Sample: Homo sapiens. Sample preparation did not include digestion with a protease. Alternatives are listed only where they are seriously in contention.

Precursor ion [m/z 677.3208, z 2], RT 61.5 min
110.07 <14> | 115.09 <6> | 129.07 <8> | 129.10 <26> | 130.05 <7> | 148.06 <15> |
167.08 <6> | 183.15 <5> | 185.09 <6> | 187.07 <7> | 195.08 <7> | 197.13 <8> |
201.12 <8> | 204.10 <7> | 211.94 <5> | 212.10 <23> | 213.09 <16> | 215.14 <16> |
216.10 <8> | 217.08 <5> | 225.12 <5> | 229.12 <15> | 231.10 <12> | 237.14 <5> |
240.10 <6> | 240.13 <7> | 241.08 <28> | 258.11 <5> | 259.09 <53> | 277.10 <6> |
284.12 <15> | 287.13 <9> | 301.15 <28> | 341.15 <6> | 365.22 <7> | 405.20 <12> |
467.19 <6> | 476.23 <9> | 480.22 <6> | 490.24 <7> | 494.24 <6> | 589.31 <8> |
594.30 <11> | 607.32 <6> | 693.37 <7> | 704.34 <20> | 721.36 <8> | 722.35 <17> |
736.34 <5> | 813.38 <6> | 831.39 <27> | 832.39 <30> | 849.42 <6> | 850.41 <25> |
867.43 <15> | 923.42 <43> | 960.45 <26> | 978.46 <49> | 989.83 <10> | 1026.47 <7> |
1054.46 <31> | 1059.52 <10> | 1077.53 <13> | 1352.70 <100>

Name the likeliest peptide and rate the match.
ELGGHLDQQVEE
How sure: 99%

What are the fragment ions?
  110.07 immonium H
  130.05 y_1-H2O
  148.06 y_1
  215.14 a_2
  225.12 b_2-H2O
  259.09 y_2-H2O
  277.10 y_2
  476.23 b_5-H2O
  494.24 b_5
  589.31 b_6-H2O
  607.32 b_6
  704.34 b_7-H2O
  722.35 b_7
  832.39 b_8-H2O
  850.41 b_8
  960.45 b_9-H2O
  978.46 b_9
  1059.52 b_10-H2O
  1077.53 b_10

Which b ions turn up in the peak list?
b5, b6, b7, b8, b9 and b10.

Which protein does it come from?
Apolipoprotein A-IV (APOA4, P06727), residues 291 to 302.

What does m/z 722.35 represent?
Assignment for m/z 722.35: b_7, i.e. the first 7 residues (ELGGHLD), charge 1+.

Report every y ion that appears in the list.
y1 and y2.